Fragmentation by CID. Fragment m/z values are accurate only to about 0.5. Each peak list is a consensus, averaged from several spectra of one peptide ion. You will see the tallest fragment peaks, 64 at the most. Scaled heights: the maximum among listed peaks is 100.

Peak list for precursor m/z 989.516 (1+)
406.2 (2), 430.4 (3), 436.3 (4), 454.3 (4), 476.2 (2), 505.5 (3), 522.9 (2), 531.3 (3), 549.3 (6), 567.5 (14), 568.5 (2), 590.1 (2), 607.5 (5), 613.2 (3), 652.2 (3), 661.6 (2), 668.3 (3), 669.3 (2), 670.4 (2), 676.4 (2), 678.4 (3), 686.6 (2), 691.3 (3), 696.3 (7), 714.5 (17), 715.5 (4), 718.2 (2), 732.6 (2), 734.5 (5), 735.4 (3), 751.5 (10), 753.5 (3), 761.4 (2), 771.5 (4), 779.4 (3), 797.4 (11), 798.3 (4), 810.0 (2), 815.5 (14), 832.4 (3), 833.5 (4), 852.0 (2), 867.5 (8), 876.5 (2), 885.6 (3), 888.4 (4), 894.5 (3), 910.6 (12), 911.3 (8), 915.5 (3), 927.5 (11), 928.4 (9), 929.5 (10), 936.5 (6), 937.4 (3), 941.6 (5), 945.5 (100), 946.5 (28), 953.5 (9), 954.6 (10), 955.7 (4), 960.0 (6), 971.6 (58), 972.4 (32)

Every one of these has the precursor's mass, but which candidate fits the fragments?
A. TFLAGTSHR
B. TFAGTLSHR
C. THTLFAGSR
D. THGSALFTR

Answer: D
Matched b and y fragment ions: 3 for A, 5 for B, 3 for C and 7 for D.

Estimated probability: 0.99
Marked peaks: 751.5 (y7), 567.5 (b6), 714.5 (b7), 815.5 (b8), 797.4 (b8-H2O), 971.6 (prec-H2O), 568.5 (b6 M+1), 715.5 (b7 M+1), 798.3 (b8-H2O M+1)